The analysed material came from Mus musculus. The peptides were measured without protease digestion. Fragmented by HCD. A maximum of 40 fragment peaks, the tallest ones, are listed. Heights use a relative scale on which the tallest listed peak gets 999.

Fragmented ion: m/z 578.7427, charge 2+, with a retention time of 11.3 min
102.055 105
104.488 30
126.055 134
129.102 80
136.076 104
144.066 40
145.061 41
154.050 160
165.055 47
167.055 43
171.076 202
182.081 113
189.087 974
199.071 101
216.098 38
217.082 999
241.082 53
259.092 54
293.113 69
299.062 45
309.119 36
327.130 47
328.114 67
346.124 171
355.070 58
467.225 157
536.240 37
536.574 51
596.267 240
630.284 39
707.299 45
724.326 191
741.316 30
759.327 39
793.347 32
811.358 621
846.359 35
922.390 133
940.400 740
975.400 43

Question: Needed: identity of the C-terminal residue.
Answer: Tyrosine, symbol Y.

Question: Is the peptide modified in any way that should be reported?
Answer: No modification to report.

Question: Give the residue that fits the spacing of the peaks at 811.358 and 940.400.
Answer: The residue mass of glutamate (E) is 129.043, which matches the gap of 129.042.

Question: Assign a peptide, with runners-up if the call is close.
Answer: SEESQEREY - 99%

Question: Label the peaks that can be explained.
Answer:
- imm. E, 102.055
- imm. Y, 136.076
- y1, 182.081
- a2, 189.087
- b2-H2O, 199.071
- SQ internal, 216.098
- b2, 217.082
- EE-H2O internal, 241.082
- EE internal, 259.092
- y2-H2O, 293.113
- b3-H2O, 328.114
- b3, 346.124
- y3, 467.225
- y4, 596.267
- y5-NH3, 707.299
- y5, 724.326
- y6-H2O, 793.347
- y6, 811.358
- b7, 846.359
- y7-H2O, 922.390
- y7, 940.400
- b8, 975.400

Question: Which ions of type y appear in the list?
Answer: y1, y3, y4, y5, y6 and y7.

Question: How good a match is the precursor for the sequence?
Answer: Error +2.5 ppm vs. calculated m/z 578.7413.